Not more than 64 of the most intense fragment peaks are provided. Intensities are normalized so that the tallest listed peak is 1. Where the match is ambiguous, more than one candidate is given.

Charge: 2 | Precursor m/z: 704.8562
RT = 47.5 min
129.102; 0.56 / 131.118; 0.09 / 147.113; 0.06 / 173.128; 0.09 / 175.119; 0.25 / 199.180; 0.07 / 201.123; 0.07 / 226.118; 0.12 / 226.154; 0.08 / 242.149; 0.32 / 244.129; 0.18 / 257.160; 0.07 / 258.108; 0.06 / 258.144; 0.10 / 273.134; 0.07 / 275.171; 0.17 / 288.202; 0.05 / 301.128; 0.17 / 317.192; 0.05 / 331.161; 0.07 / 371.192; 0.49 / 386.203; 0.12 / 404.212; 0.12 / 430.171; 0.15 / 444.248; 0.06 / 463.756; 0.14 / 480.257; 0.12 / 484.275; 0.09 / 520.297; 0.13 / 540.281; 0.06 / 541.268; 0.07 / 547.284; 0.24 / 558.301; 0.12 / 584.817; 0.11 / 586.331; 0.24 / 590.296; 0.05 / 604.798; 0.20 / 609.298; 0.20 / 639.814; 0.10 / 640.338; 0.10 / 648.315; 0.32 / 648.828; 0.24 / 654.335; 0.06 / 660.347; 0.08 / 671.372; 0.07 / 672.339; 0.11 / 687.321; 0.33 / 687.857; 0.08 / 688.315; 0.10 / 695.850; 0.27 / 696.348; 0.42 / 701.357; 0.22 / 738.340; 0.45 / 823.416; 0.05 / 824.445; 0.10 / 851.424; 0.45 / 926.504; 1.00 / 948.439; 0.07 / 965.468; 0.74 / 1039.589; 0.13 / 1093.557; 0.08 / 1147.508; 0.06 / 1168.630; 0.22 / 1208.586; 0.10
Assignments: 175.119 [y1+ +R], 317.192 [y3+ +AA], 480.257 [y4+ +Y], 609.298 [y5+ +E], 738.340 [y6+ +E], 851.424 [y7+ +L], 965.468 [y8+ +N], 1093.557 [y9+ +K], 547.284 [y9++], 1208.586 [y10+ +D], 604.798 [y10++], 648.315 [y11++ +S], 201.123 [b2+ +LS], 444.248 [b4+ +DK], 671.372 [b6+ +NL], 948.439 [y8-NH3+], 540.281 [b5-H2O+], 173.128 [a2+], 695.850 [precursor-H2O++], 696.348 [precursor-NH3++], 331.161 [internal-SDK]
Proposed sequence: LSDKNLEEYAAR [0.99]
PTMs: none
Chemical formula: C60H97N17O22
Calculated monoisotopic mass: 1407.6994 Da
Share of listed intensity explained: 39%
Bond coverage: 10 of 11
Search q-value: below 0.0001
Species: Bacteroides intestinalis
Precursor neutral mass: 1407.698 Da

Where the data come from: For digestion, trypsin was used. Precursors were fragmented using HCD; instrument: Orbitrap Exploris 480.